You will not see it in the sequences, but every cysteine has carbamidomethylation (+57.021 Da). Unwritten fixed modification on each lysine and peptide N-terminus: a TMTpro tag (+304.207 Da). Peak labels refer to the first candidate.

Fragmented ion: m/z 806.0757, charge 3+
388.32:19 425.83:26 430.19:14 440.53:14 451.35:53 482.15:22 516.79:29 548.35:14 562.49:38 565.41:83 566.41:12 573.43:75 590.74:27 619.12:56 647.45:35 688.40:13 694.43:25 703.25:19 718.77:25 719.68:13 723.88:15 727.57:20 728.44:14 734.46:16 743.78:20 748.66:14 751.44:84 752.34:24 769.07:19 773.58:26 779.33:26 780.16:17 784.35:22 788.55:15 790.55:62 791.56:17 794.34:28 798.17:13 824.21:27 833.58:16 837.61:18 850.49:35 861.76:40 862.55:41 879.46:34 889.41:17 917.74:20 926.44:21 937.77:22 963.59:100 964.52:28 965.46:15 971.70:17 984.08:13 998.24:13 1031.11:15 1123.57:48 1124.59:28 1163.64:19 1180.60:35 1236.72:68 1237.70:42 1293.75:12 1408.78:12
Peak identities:
  451.35 y1
  565.41 y2
  694.43 y3
  751.44 y4
  879.46 y5
  1180.60 y8
  590.74 y8²⁺
  727.57 y10²⁺
  779.33 b4
  850.49 b5
  963.59 b6
  1236.72 b8
  619.12 b8²⁺
  1408.78 b10
  833.58 b12²⁺
  861.76 b13²⁺
  926.44 b14²⁺
  548.35 y2-NH3
  734.46 y4-NH3
  562.49 y7²⁺ or b7²⁺
  647.45 y9²⁺ or b9²⁺
  1123.57 y7 or b7
  1293.75 y9 or b9
  566.41 y2 iso1
  752.34 y4 iso1
  964.52 b6 iso1
  1237.70 b8 iso1
Proposed sequence: SNLCALCIGDEQGENK
Chance of being right: 0.99
Close rivals: none
Formula: C87[13C]14H168N24[15N]4O35S2; Monoisotopic mass: 2415.2019 Da; Precursor error: +1.4 ppm; Intensity explained: 55%; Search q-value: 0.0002; Protein match: Lactotransferrin (LTF, P02788); Protein's organism: Homo sapiens; Neutral mass: 2415.205 Da

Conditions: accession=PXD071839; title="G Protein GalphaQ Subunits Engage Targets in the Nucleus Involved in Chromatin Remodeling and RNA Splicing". Sample: Homo sapiens. Sample conditions: strain: HEK293A; material: cells; extract: streptavidin pulldown of biotinylated proteins; multiplexed conditions: Galphaq(Q209L)-TurboID, Galphaq(wild type)-TurboID, TurboID-CaaX control. Digestion of the proteins employed trypsin. For these measurements the instrument was Orbitrap Fusion and fragmentation was done by CID. Fragment masses are of low resolution, good to about 0.5 m/z.